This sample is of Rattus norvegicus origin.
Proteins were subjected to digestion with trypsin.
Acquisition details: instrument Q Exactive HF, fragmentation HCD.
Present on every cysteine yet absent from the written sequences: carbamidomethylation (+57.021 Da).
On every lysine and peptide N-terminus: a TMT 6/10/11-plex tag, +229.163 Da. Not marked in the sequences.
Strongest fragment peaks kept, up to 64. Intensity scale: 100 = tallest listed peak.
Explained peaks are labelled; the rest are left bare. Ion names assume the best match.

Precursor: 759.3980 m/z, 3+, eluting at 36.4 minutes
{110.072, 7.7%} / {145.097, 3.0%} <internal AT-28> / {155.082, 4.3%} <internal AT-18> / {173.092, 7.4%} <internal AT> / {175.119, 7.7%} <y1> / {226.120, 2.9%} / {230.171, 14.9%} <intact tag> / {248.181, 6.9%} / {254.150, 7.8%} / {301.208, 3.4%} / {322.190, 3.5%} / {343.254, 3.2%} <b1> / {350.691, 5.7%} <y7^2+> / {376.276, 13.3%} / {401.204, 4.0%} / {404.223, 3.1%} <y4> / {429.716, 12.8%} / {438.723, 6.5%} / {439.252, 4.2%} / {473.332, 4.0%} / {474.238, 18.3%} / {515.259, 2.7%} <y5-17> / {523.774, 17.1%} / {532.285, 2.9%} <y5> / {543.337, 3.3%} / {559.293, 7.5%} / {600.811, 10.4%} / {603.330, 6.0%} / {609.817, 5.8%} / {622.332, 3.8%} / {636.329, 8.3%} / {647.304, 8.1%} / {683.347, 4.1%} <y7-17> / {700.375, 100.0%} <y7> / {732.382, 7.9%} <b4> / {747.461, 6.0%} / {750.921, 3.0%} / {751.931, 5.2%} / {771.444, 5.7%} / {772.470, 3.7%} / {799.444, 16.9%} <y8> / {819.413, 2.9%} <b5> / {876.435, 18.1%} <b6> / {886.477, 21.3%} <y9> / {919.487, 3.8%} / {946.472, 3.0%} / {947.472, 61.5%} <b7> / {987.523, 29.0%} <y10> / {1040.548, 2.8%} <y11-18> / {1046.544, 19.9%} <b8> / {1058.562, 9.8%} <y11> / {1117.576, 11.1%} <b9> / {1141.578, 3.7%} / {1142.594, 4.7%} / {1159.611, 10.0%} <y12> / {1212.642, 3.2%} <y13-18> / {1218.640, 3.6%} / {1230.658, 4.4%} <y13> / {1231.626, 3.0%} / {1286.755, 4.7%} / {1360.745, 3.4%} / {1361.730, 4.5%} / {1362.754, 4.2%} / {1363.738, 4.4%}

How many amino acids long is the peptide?
Its length is 21 residues.

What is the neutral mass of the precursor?
2275.172 Da, found by subtracting 1.00728 from the m/z and multiplying the difference by 3.

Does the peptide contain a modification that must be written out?
No, there is none to report.

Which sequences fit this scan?
IMEESGAVATATSVPAQGTAR
Match confidence: very strong

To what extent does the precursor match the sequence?
The calculated m/z is 759.3966, so the error is +1.8 ppm.

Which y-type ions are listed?
y1, y4, y5, y7, y8, y9, y10, y11, y12 and y13.

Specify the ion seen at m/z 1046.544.
The ion b8 accounts for m/z 1046.544: the first 8 residues (IMEESGAV), charge 1+.

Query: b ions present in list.
b1, b4, b5, b6, b7, b8 and b9.